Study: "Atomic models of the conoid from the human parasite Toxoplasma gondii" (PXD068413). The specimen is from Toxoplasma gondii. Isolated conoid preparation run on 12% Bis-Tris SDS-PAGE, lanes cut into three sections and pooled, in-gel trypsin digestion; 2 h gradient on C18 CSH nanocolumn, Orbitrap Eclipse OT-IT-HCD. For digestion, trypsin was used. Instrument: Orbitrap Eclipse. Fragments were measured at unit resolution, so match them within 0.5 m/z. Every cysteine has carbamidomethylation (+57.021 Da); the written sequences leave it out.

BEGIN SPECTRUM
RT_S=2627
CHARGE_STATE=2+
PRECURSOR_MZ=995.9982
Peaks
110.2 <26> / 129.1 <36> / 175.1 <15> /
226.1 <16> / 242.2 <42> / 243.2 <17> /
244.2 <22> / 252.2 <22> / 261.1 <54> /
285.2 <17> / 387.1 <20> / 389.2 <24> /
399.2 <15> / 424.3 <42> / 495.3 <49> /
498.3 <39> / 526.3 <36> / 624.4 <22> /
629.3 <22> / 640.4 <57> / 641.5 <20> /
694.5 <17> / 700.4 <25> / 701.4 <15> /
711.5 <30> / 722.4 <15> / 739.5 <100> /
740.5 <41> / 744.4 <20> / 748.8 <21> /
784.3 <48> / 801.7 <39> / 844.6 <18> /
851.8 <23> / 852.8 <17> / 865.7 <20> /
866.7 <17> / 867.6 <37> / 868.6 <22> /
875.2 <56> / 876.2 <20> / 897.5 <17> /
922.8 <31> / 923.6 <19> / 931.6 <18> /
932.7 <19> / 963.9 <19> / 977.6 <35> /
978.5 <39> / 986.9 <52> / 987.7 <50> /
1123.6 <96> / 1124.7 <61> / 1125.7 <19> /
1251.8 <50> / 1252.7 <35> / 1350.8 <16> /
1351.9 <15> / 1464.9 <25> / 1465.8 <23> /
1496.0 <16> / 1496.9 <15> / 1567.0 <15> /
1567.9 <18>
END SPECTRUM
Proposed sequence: LQFHNVKPECLEAYNK as its M+1 isotope
Match confidence: probable, 90%
Mods: only the fixed ones; Molecular formula: C89H136N24O26S; Monoisotopic mass: 1988.9778 Da; Bonds covered: 12 of 15; Residues whose order the peaks leave open: L1-Q2, P8-E9, C10-L11
Peak identities: 261.1: y2, 424.3: y3, 495.3: y4, 624.4: y5, 897.5: y7, 1123.6: y9, 1251.8: y10, 1350.8: y11, 1464.9: y12, 801.7: y13^2, 875.2: y14^2, 242.2: b2, 389.2: b3, 526.3: b4, 640.4: b5, 739.5: b6, 867.6: b7, 865.7: b14^2, 922.8: b15^2, 129.1: y1-18, 244.2: y2-17, 722.4: b6-17, 498.3: a4, 711.5: a6, 986.9: p-18^2, 110.2: imm H, 641.5: b5 isotope, 740.5: b6 isotope, 868.6: b7 isotope, 1124.7: y9 isotope, 1252.7: y10 isotope, 1351.9: y11 isotope, 1465.8: y12 isotope